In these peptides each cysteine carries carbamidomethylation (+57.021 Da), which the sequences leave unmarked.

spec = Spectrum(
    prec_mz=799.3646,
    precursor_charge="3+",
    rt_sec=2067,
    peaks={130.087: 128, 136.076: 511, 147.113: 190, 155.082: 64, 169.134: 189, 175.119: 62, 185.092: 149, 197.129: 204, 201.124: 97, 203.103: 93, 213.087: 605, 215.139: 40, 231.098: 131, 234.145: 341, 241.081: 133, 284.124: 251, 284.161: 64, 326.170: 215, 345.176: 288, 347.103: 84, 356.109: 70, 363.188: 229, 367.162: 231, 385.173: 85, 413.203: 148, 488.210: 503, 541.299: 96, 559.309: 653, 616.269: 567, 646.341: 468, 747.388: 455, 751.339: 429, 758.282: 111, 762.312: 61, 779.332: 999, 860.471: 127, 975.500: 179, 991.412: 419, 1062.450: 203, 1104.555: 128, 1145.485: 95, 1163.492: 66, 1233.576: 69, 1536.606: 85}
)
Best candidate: RSEDQYPDATEEDLTSPVESK
Certainty: near certain
Mods: none; Formula: C99H154N26O43; Matched intensity: 91%; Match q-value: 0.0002; Source protein: Secreted phosphoprotein 1 (SPP1, F7AYC1); Organism: Equus caballus; Observed mass: 2395.072 Da; Order taken from the database: R1-D4, P7-D8, P17-V18
Assignments:
130.087 → y1-NH3
136.076 → immonium Y
147.113 → y1
169.134 → internal PV-CO
185.092 → internal SP
197.129 → internal PV
203.103 → internal TE-CO
213.087 → internal PD
215.139 → internal LT
231.098 → internal TE
234.145 → y2
284.124 → internal PDA
284.161 → internal SPV
326.170 → internal PVE
345.176 → y3-H2O
363.188 → y3
385.173 → internal PDAT
413.203 → internal SPVE
488.210 → b4
541.299 → y5-H2O
559.309 → y5
616.269 → b5
646.341 → y6
747.388 → y7
751.339 → a6
762.312 → b6-NH3
779.332 → b6
860.471 → y8
975.500 → y9
991.412 → b8
1062.450 → b9
1145.485 → b10-H2O
1163.492 → b10
1233.576 → y11
1536.606 → b13

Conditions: organism=Equus caballus. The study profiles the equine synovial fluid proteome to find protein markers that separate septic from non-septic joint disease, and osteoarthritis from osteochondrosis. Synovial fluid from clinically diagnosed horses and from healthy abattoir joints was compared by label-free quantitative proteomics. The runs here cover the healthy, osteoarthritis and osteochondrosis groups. Experimental condition: material: synovial fluid; health: healthy; collection: post mortem, abattoir; extract: ProteoMiner low-abundance protein enrichment, on-bead tryptic digest. The peptides come from proteins digested with trypsin. These spectra were measured on Q Exactive.